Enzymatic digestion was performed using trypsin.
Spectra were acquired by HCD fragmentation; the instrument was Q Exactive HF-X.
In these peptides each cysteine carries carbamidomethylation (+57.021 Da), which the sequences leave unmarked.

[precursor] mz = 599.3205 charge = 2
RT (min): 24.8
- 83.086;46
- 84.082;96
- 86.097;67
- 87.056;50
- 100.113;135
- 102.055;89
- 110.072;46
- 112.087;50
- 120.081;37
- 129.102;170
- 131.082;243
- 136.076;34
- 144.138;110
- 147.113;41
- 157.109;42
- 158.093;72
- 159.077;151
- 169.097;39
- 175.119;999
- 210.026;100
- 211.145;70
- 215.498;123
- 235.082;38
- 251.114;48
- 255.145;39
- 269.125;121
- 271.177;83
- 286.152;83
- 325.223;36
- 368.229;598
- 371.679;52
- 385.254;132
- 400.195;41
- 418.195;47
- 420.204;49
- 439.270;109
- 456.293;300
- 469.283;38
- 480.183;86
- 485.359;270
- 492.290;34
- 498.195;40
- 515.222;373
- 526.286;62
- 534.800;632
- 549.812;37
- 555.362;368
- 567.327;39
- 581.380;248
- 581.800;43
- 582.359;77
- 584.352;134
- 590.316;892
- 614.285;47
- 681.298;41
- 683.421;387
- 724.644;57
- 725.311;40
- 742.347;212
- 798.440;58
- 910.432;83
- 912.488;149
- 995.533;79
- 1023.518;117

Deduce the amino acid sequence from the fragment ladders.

Precursor record: m/z 599.3205 | charge 2+ | neutral mass 1196.626 Da.

y series, read from the C-terminus, beginning at water plus a proton (19.018):
y1 175.119: +156.101 = R
y ion 456.293: +281.174 = an unassigned stretch
y ion 584.352: +128.059 = Q
y ion 683.421: +99.069 = V
y ion 798.440: +115.019 = D
y ion 912.488: +114.048 = N
MH+ exceeds the last y ion by 285.15, corresponding to possibly E + R, or V + W

The b series goes from the N-terminus, and its starting value is a proton (1.007):
b2 286.152: +285.145 = possibly E + R, or V + W
b3 400.195: +114.043 = N
b4 515.222: +115.027 = D
b5 614.285: +99.063 = V
b6 742.347: +128.062 = Q
b8 910.432: +168.085 = possibly A + P
b9 1023.518: +113.086 = L/I
Last b ion to whole peptide (MH+, less water): 156.11 = R

These singly charged ions give only part of the sequence: [285.145]NDVQ[168.085]LR. Any L could be I.

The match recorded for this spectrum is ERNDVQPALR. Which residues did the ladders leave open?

285.145 Da is ER, whose residues add up to 285.144.
168.085 Da is PA, whose residues add up to 168.090.
Calculated mass 1196.626 Da; observed 1196.626 Da.

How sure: secure, 99%
Peak labels: 175.119 is y1, 456.293 is y4, 584.352 is y5, 683.421 is y6, 798.440 is y7, 912.488 is y8, 534.800 is y9²⁺, 286.152 is b2, 400.195 is b3, 515.222 is b4, 614.285 is b5, 742.347 is b6, 371.679 is b6²⁺, 420.204 is b7²⁺, 910.432 is b8, 1023.518 is b9, 157.109 is y1-H2O, 158.093 is y1-NH3, 271.177 is y2-NH3, 439.270 is y4-NH3, 567.327 is y5-NH3, 526.286 is y9-NH3²⁺, 269.125 is b2-NH3, 498.195 is b4-NH3, 102.055 is a1, 995.533 is a9, 590.316 is precursor-H2O²⁺, 169.097 is internal PA, 86.097 is Imm-L/I, 87.056 is Imm-N, 112.087 is Imm-R-NH3